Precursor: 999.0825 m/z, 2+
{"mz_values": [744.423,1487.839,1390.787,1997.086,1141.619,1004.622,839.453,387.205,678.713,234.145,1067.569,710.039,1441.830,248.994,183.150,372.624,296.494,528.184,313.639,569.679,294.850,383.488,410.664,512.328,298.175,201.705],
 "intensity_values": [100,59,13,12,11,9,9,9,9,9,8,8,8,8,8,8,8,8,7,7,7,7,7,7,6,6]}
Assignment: LVSPLPPIILDYTIDLSK (90%)
Mods: none; Monoisotopic mass: 1996.1496 Da; Precursor mass error: +0.4 ppm; Share of listed intensity explained: 57%; Protein match: Chromatin structure-remodeling complex protein RSC6 (RSC6, P25632); Stretches of unproven order: L1-L5, P7-I9, L10-D11, Y12-L16, S17-K18
Annotated peaks: y(13)++ 744.423, y(13)+ 1487.839, y(12)+ 1390.787, y(7)+ 839.453, y(2)+ 234.145, y(9)+ 1067.569, internal SPL 298.175

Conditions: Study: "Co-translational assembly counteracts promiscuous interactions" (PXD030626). The sample material stems from Saccharomyces cerevisiae. Conditions of this sample: material: affinity pull-down eluate. The enzyme used for digestion was trypsin. Source instrument: Orbitrap Fusion Lumos. Charge deconvolution was applied to those fragments whose charge was readable.